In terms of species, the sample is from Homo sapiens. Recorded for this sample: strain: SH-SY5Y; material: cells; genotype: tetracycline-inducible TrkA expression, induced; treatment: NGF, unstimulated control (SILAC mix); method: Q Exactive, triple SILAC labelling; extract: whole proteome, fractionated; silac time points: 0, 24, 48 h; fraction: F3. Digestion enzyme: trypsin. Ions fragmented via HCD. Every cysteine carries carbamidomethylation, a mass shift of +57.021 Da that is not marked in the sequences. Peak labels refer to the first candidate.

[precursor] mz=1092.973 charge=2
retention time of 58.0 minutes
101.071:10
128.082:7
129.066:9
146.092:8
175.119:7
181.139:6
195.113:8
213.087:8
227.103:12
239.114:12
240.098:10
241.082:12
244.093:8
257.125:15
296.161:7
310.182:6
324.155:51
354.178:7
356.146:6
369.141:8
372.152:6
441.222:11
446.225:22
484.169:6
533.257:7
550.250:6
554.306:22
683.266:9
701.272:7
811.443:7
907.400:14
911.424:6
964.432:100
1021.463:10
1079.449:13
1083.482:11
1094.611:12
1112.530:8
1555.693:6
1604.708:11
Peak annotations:
- y4, 446.225
- y5, 533.257
- y9, 907.400
- y11, 1079.449
- y15, 1604.708
- y18++, 964.432
- b2, 257.125
- b3, 354.178
- b2-H2O, 239.114
- b2-NH3, 240.098
- a1, 101.071
- precursor-H2O++, 1083.482
- int. PP, 195.113
- int. PE, 227.103
- int. PPE, 324.155
- int. EPE, 356.146
- int. PPEPE, 550.250
Best candidate: QQPPEPEWIGDGESTSPSDK with an M+1 precursor - good
Mods: none
Molecular formula: C93H138N24O37
Intensity explained: 62%
Protein match: ATP-binding cassette sub-family F member 1 (ABCF1, Q8NE71)
Protein positions: 7-26
Species: Homo sapiens
Precursor neutral mass: 2183.931 Da (M+1 peak)
Residues whose order the peaks leave open: P4-E5, P6-I9, G10-D11, G12-T15, P17-K20